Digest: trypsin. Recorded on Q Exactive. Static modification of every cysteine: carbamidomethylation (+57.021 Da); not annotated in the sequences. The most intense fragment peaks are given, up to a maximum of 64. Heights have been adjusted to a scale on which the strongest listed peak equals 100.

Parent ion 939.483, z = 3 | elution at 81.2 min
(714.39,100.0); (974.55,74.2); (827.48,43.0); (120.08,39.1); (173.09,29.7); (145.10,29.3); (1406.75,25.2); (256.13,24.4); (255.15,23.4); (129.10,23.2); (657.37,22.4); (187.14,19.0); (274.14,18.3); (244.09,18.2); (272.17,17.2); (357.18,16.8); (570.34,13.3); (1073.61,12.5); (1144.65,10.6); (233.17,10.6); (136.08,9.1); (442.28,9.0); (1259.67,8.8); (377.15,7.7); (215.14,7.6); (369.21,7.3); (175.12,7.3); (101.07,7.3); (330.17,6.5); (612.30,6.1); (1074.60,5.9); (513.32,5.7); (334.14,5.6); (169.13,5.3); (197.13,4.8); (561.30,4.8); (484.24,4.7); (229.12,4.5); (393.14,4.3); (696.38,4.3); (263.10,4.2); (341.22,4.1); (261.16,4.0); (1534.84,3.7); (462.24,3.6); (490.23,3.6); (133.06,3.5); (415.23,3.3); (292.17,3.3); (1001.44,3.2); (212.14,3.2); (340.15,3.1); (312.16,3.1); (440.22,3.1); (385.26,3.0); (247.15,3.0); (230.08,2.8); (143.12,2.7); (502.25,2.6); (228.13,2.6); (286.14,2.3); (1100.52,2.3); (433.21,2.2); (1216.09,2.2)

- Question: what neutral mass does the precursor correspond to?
  In daltons, 2815.427, from (m/z − 1.00728) × 3.

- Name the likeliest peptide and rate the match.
  TATIDQLFNDYKFDAVFIGSGAGLPR - secure

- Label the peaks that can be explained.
  - y1, 175.12
- y2, 272.17
- y3, 385.26
- y4, 442.28
- y5, 513.32
- y6, 570.34
- y7, 657.37
- y8, 714.39
- y9, 827.48
- y10, 974.55
- y11, 1073.61
- y12, 1144.65
- y13, 1259.67
- y14, 1406.75
- y15, 1534.84
- b2, 173.09
- b3, 274.14
- b5, 502.25
- y2-17, 255.15
- y8-18, 696.38
- b3-18, 256.13
- b4-18, 369.21
- b5-18, 484.24
- b6-18, 612.30
- a2, 145.10
- int(TI-28), 187.14
- int(TI-18), 197.13
- int(TI), 215.14
- int(ID), 229.12
- int(ND), 230.08
- int(LF-28), 233.17
- int(DQ), 244.09
- int(VF), 247.15
- int(LF), 261.16
- int(FD), 263.10
- int(DAV), 286.14
- int(YK), 292.17
- int(TID-18), 312.16
- int(TID), 330.17
- int(FDA), 334.14
- int(IDQ), 357.18
- int(FND), 377.15
- int(NDY), 393.14
- int(FDAV), 433.21
- int(KFDA), 462.24
- int(LFND), 490.23
- immonium Q, 101.07
- immonium F, 120.08
- immonium Y, 136.08

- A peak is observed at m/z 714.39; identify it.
  Identity of m/z 714.39: y8 - the last 8 residues (GSGAGLPR), charge 1+.